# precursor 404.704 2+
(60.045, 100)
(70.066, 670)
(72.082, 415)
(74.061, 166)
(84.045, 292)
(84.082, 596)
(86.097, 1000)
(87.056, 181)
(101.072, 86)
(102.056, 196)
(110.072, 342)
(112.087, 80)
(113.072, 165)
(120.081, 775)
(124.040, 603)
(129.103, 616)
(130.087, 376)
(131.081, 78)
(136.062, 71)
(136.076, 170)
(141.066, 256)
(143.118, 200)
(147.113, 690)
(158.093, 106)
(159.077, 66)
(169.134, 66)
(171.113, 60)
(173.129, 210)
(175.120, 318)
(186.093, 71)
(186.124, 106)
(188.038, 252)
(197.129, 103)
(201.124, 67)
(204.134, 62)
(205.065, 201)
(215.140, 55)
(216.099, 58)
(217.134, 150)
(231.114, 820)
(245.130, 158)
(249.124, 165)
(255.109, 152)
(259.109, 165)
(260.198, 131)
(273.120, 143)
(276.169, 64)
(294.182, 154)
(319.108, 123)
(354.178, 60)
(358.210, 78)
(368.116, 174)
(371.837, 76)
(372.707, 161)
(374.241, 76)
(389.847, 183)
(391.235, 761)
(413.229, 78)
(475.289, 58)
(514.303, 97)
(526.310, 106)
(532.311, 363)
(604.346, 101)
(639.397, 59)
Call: GM[Oxidation]NVPFK
Certainty: 0.99
Alternative assignments: none close
PTMs: oxidation on M2
Elemental formula: C36H57N9O10S
Monoisotopic mass: 807.3949 Da
Share of listed intensity explained: 43%
Measured neutral mass: 807.393 Da
Order not shown by the fragments: G1-M2
What each peak is:
ion	m/z
imm(P)	70.066
imm(V)	72.082
imm(K-NH3)	84.082
imm(N)	87.056
imm(F)	120.081
y1-H2O	129.103
y1-NH3	130.087
b2-CH4SO	141.066
y1	147.113
b2	205.065
b3-CH4SO	255.109
y2	294.182
b3	319.108
b4-CH4SO	354.178
prec-CH4SO++	372.707
y3	391.235
y5	604.346

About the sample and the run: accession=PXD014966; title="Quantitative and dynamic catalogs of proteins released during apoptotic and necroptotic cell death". Origin (species): Homo sapiens. Experimental condition: time: 3 h; method: label-free. The protease here was trypsin. The peptide ions were fragmented by HCD.